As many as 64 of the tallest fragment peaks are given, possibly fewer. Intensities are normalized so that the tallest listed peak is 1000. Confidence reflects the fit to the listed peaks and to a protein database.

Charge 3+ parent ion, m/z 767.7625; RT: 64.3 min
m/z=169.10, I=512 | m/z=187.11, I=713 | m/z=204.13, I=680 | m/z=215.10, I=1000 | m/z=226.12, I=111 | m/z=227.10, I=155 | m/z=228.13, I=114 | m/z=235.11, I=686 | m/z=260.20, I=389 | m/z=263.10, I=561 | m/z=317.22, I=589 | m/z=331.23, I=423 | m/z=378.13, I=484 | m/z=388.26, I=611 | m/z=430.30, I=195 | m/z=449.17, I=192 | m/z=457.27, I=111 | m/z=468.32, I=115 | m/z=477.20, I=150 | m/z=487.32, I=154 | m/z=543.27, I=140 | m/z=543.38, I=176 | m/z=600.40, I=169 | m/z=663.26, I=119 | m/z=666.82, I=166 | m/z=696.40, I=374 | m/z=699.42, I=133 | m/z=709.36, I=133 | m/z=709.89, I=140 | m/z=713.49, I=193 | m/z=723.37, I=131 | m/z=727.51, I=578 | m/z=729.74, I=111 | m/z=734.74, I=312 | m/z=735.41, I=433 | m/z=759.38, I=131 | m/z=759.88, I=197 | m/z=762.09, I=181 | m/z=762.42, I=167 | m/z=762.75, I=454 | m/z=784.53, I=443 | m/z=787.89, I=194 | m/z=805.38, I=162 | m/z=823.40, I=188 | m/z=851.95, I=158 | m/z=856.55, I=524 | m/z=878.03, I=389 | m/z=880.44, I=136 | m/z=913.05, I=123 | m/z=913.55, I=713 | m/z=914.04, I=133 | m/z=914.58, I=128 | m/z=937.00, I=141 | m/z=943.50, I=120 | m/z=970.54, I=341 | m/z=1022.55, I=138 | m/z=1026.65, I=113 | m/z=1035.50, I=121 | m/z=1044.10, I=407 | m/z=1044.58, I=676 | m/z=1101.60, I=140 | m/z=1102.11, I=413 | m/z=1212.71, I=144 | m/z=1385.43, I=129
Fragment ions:
mz,ion
260.20,y(2) +LK
331.23,y(3) +A
430.30,y(4) +V
543.38,y(5) +L
727.51,y(7) +AL
856.55,y(8) +E
1212.71,y(11) +ENL
699.42,y(12)^2 +K[Carbamidomethyl]
913.05,y(16)^2
970.54,y(17)^2 +D
1044.10,y(18)^2 +F
696.40,y(18)^3
1101.60,y(19)^2 +D
734.74,y(19)^3
215.10,b(2) +VD
477.20,b(4) +FD
663.26,b(6) +AD
666.82,b(11)^2
723.37,b(12)^2 +L
787.89,b(13)^2 +E
823.40,b(14)^2 +A
187.11,a(2)
762.09,precursor-NH3^3
378.13,internal DFD
449.17,internal DFDA
Top candidate: VDFDADKLK[Carbamidomethyl]ENLEALLVALK - medium / VDFDADK[Carbamidomethyl]LKENLEALLVALK - very low / VDFDADKLKE[Carbamidomethyl]NLEALLVALK - very low

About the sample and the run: Sample conditions: method: data-dependent acquisition. Proteolytic enzyme: trypsin. Fragmentation used: HCD.